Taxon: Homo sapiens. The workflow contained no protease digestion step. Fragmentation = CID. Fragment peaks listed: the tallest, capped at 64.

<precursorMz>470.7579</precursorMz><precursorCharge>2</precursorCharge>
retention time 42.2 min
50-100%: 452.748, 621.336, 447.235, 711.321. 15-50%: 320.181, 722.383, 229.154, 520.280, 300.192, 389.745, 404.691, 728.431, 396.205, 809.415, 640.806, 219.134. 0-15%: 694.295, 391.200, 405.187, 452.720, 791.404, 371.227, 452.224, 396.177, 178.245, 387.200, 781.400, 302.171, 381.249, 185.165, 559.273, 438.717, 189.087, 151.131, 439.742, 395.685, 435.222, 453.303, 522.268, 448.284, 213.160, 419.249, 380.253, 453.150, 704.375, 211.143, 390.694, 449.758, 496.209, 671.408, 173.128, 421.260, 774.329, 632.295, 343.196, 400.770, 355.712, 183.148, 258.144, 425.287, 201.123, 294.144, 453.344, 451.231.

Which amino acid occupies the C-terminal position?
Leucine or isoleucine (L/I)

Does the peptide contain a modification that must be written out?
Negative.

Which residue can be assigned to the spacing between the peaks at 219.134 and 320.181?
The distance between the peaks is 101.047, which fits the residue mass of threonine (T), 101.048.

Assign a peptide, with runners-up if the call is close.
AHLEAVTSL
Certainty: 99%

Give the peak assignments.
* 621.336 = b6
* 320.181 = y3
* 722.383 = b7
* 396.205 = b8-H2O++
* 809.415 = b8
* 219.134 = y2
* 791.404 = b8-H2O
* 302.171 = y3-H2O
* 522.268 = b5
* 419.249 = y4
* 704.375 = b7-H2O
* 201.123 = y2-H2O
* 451.231 = b4

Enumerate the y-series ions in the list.
y2, y3 and y4.

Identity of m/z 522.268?
Ion: b5. m/z: 522.268. Corresponds to the first 5 residues (AHLEA), charge 1+.

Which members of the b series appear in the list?
b4, b5, b6, b7 and b8.